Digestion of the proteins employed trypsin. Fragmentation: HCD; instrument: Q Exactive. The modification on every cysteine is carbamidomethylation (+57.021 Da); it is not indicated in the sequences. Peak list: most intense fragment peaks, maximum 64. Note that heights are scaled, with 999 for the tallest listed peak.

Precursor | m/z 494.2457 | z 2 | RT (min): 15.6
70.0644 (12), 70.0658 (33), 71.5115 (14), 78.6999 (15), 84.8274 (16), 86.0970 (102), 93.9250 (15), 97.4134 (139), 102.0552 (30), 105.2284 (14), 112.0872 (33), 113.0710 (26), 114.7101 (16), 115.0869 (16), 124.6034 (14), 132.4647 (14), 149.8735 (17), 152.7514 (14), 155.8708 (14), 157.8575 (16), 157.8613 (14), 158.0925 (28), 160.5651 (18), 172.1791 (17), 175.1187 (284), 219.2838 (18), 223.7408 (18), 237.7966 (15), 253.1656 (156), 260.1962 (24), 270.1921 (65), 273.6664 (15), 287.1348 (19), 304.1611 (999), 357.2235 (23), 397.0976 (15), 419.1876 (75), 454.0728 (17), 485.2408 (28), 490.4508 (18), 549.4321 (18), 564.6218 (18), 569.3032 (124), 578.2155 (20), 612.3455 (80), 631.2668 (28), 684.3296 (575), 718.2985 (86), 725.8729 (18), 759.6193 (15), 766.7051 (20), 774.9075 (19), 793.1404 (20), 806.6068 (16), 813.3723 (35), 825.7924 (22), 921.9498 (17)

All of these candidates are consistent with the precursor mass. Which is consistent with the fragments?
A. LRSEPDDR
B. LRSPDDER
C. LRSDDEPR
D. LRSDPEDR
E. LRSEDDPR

Choice B, LRSPDDER.

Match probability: 0.99
Fragment assignments:
70.07 immonium P
86.10 immonium L/I
102.06 immonium E
112.09 immonium R-NH3
158.09 y1-NH3
175.12 y1
253.17 b2-NH3
270.19 b2
287.13 y2-NH3
304.16 y2
357.22 b3
419.19 y3
485.24 precursor-H2O++
569.30 b5
631.27 y5
684.33 b6
718.30 y6
813.37 b7